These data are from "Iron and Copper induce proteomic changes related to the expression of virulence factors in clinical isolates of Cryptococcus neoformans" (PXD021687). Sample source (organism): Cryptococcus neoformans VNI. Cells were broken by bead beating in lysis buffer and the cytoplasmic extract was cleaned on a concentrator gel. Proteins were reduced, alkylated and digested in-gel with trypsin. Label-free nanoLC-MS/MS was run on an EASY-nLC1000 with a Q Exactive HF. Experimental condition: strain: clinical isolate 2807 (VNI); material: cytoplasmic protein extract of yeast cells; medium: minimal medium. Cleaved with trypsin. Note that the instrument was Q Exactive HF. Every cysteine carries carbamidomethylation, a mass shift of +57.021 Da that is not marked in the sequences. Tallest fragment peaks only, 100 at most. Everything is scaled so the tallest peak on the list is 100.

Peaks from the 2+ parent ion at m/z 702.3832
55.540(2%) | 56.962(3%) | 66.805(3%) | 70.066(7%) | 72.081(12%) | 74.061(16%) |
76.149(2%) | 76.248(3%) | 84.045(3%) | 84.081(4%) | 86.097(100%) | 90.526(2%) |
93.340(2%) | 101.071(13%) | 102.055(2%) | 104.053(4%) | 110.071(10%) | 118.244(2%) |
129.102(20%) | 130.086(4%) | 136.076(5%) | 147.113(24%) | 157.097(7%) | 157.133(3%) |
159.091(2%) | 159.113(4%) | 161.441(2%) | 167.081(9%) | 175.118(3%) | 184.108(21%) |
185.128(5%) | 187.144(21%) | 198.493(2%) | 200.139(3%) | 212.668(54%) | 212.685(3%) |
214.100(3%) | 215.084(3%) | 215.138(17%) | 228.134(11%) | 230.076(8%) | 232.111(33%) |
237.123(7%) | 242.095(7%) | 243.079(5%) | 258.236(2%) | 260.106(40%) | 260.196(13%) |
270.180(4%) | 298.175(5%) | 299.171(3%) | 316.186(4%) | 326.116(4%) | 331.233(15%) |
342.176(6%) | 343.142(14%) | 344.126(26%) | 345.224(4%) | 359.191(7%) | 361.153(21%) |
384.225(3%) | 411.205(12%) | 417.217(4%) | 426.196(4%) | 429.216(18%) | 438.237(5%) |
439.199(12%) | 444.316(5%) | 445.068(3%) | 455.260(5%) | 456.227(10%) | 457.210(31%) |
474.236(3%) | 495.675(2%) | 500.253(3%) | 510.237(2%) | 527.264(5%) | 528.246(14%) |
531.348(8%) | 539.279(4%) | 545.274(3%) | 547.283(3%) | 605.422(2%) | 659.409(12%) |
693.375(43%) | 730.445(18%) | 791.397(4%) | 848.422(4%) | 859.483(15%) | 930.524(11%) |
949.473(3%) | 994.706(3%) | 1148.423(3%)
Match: QMTLAEAQSLALK
Conf.: 0.99
Modified residues: none
Monoisotopic mass: 1402.7490 Da
Precursor mass error: +2.0 ppm
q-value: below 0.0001
Protein match: Proteasome subunit alpha type (CNAG_05475, J9VWU5)
Taxon: Cryptococcus neoformans
Ion assignments:
immonium T: 74.061
immonium E-H2O: 84.045
immonium K-NH3: 84.081
immonium L/I: 86.097
a1: 101.071
immonium E: 102.055
immonium M: 104.053
y1-H2O: 129.102
y1-NH3: 130.086
y1: 147.113
internal LA-CO: 157.133
internal LA: 185.128
internal TL-CO: 187.144
internal TL: 215.138
a2: 232.111
b2-H2O: 242.095
b2-NH3: 243.079
b2: 260.106
y2: 260.196
y3: 331.233
b3-H2O: 343.142
b3-NH3: 344.126
b3: 361.153
internal MTLA: 417.217
y4: 444.316
b4-H2O: 456.227
b4-NH3: 457.210
b4: 474.236
b5-H2O: 527.264
b5-NH3: 528.246
y5: 531.348
b5: 545.274
y6: 659.409
p-H2O²⁺: 693.375
y7: 730.445
y8: 859.483
y9: 930.524
Probable second peptide in the scan: GVINATGPFSDGLR, charge 2, m/z 702.37; its peaks: b2 157.097, y1 175.118, b3 270.180, y3 345.224, b4 384.225, b5 455.260, y5 547.283, y7 791.397, y8 848.422, y9 949.473